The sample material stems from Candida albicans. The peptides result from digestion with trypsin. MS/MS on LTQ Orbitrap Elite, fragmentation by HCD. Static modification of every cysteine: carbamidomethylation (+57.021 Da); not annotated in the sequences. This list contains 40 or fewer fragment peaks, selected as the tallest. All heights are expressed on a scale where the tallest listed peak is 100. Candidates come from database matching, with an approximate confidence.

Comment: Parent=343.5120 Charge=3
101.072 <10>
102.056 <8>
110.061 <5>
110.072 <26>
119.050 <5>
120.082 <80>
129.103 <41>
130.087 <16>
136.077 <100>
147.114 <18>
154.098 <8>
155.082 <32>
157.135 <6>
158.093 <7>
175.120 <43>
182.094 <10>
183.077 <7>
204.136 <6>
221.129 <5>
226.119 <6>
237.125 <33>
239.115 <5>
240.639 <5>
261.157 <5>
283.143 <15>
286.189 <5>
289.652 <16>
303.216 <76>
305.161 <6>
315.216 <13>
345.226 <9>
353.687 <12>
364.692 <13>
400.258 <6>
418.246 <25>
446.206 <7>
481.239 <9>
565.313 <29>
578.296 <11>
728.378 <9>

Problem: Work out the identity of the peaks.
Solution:
175.12	y1+ +R
303.22	y2+ +K
418.25	y3+ +D
565.31	y4+ +F
728.38	y5+ +Y
364.69	y5++
158.09	y1-NH3+
286.19	y2-NH3+
182.09	b2-H2O+
183.08	b2-NH3+
283.14	b3-H2O+
446.21	b4-H2O+
101.07	a1+
120.08	F immonium
136.08	Y immonium

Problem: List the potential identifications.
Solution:
#1 QATYFDKR, 0.99

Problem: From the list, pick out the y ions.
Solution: y1, y2, y3, y4 and y5.

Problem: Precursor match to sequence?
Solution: Computed m/z 343.5102, giving +5.3 ppm error.

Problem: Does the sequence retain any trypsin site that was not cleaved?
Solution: Yes; the enzyme missed 1, after K7.

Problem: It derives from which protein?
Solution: Calcium-binding protein NCS-1 (CAALFM_C108680CA, A0A1D8PEF8), residues 18 to 25.